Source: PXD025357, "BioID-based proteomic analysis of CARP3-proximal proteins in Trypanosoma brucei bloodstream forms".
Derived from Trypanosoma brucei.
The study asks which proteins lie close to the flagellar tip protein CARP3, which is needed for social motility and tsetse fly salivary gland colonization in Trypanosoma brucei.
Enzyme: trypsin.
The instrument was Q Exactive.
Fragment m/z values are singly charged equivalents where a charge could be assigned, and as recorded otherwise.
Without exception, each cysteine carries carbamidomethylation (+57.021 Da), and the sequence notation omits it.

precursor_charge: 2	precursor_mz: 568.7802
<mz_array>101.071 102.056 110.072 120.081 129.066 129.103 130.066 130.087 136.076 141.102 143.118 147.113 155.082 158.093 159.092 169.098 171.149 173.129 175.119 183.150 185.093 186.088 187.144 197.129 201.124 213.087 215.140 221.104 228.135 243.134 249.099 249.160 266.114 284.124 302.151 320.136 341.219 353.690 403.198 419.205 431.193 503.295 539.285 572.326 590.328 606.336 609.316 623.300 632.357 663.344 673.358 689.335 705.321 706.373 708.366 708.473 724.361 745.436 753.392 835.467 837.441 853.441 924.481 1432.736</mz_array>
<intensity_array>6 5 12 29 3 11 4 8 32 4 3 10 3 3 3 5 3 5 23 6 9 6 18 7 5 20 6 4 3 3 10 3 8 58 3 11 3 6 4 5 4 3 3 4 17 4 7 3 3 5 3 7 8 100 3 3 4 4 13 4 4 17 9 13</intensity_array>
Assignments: {"175.119": "y(1) +R", "609.316": "y(5)", "706.373": "y(6) +P", "353.690": "y(6)++", "853.441": "y(7) +F", "924.481": "y(8) +A", "213.087": "b(2) +DP", "284.124": "b(3) +A", "431.193": "b(4) +F", "158.093": "y(1)-NH3", "266.114": "b(3)-H2O", "185.093": "a(2)", "403.198": "a(4)", "141.102": "PA-CO internal", "155.082": "PG internal", "169.098": "PA internal", "302.151": "FPG internal", "120.081": "imm. F"}
What it could be:
1. DPAFPGFVMR (99%)
Precursor mass error: -2.3 ppm
From protein: Cilia- and flagella-associated protein 206 (Tb07.2F2.600, Q57VI3)
Taxon: Trypanosoma brucei
Order taken from the database: D1-P2, G6-M9